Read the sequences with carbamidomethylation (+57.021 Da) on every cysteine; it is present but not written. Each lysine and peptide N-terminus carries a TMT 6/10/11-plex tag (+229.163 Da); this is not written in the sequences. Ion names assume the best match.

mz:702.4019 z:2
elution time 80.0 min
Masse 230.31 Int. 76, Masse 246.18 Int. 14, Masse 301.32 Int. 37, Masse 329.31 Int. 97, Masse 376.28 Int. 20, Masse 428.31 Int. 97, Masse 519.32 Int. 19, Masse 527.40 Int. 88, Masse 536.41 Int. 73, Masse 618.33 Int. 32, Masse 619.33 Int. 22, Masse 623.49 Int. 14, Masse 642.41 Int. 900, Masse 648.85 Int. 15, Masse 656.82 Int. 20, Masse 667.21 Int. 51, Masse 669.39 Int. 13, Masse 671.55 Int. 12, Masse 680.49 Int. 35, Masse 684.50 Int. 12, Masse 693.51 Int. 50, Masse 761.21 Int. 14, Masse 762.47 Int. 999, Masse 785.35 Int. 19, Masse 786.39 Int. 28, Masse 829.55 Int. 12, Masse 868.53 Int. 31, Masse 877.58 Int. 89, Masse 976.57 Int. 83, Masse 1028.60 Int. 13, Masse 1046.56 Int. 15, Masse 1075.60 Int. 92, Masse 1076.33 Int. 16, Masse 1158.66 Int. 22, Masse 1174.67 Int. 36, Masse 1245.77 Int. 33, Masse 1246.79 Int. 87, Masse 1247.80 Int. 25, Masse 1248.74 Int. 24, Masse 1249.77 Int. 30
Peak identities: 376.28 is y1; 536.41 is y2; 762.47 is y4; 877.58 is y5; 976.57 is y6; 1075.60 is y7; 329.31 is b1; 428.31 is b2; 527.40 is b3; 642.41 is b4; 868.53 is b6; 1028.60 is b7; 301.32 is a1; 693.51 is precursor-18^2
Match: VVVDPECK
Estimated confidence: 0.99
PTMs: only the fixed ones; Precursor mass error: -0.2 ppm; Matched intensity: 79%; Bond coverage: 6 of 7; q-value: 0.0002; From protein: Cathepsin D (PAPYR_3404, A0ABQ8US88); Protein positions: 1579-1586; Measured neutral mass: 1402.789 Da; Residues whose order the peaks leave open: P5-E6

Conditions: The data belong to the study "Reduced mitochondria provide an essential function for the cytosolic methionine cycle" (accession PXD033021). The sample was prepared from Paratrimastix pyriformis. Experimental condition: material: cells; tmt channels: differential centrifugation subcellular fractions (LOPIT). Proteins were proteolysed with trypsin. The instrument in this experiment was Orbitrap Fusion; ions were fragmented by CID. Fragments were measured at unit resolution, so match them within 0.5 m/z.